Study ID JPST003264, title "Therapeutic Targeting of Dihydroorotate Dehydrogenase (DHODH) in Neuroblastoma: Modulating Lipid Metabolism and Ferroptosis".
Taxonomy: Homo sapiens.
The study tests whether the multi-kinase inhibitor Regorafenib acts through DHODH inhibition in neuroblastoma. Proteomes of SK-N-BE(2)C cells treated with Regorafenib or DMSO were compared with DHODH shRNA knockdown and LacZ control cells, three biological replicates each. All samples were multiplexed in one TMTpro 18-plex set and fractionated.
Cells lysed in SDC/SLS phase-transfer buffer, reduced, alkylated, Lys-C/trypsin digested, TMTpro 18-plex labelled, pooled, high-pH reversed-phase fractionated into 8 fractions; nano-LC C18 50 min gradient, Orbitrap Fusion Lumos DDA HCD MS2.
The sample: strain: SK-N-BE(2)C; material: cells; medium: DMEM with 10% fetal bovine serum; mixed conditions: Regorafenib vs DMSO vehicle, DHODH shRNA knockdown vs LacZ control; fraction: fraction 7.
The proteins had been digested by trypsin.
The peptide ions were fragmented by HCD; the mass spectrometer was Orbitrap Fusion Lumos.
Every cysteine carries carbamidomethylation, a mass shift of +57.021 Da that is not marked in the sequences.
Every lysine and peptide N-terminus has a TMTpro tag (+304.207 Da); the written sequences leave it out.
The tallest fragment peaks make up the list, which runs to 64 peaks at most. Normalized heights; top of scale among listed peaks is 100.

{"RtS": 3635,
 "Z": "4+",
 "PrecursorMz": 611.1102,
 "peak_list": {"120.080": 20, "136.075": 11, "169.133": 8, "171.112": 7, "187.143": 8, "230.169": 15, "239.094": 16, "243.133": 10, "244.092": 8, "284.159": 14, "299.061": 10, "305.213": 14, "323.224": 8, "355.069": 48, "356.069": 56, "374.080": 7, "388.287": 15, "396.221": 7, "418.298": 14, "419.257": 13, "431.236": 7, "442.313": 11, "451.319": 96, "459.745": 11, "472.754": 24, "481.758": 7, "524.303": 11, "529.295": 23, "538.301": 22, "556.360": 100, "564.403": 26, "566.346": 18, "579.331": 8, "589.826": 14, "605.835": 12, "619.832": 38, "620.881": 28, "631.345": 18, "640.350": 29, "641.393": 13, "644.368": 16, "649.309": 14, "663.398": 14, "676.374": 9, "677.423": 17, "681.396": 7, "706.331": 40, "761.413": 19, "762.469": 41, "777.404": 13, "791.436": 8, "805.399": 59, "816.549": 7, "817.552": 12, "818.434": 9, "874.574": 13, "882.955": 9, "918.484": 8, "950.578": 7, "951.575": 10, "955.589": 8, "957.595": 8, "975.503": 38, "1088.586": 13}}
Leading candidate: DNN[Deamidated]GVIGLLEPMKK 0.85; or DN[Deamidated]NGVIGLLEPMKK 0.10
Too few site-determining ions to place the modification firmly.
Modified residues: deamidation on N3; Monoisotopic mass: 2440.4181 Da; Mass error: -2.6 ppm; Matched intensity: 40%; Bond coverage: 10 of 13; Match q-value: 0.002; Protein: Regulator of chromosome condensation (RCC1, P18754); Position in protein: 148-161; Species: Homo sapiens
Fragment matches for the leading candidate: 451.319: y1; 442.313: y2 2+; 556.360: y4 2+; 620.881: y5 2+; 677.423: y6 2+; 762.469: y8 2+; 649.309: b3; 706.331: b4; 805.399: b5; 918.484: b6; 975.503: b7; 1088.586: b8; 777.404: a5; 305.213: whole tag